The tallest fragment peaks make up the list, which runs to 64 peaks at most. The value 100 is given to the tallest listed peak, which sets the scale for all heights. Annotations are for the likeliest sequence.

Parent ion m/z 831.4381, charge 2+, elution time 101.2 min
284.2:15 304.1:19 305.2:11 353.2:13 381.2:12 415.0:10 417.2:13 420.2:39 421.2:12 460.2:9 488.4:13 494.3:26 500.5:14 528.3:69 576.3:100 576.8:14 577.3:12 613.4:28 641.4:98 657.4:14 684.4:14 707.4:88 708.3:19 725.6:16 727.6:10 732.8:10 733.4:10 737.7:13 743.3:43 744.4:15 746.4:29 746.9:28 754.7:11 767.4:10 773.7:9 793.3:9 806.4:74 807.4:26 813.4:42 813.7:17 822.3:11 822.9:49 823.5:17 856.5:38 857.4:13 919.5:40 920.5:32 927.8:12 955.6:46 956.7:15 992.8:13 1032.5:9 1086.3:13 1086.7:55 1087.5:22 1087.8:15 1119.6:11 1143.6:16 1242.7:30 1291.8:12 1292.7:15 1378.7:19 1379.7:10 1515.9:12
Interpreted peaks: b3 (284.2); y3 (305.2); b4-H2O (353.2); y4 (420.2); y4 iso1 (421.2); y9++ (460.2); y6 (576.3); y7 (707.4); y7 iso1 (708.3); b8 (743.3); b8 iso1 (744.4); y15++ (746.4); y8 (806.4); y8 iso1 (807.4); precursor-H2O++ (822.9); b9 (856.5); b9 iso1 (857.4); y9 (919.5); b10 (955.6); b10 iso1 (956.7); y10 (1032.5); b11 (1086.7); y11 (1119.6); b12 (1143.6); b13 (1242.7); y13 (1291.8); y14 (1378.7); y14 iso1 (1379.7); b16 (1515.9)
Top candidate: AVLSGDSLIVMGVDASK
Match confidence: 0.99
Modifications: none; Error: -5.4 ppm; Backbone bonds with an ion: 13 of 16; Precursor neutral mass: 1660.862 Da; Order not shown by the fragments: A1-V2, G5-D6, A15-S16

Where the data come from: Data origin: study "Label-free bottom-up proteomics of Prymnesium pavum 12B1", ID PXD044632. The sample originates from Prymnesium parvum. The digest was prepared with trypsin. MS2 spectra: CID, acquired on Orbitrap Fusion. Fragment m/z values are accurate only to about 0.5.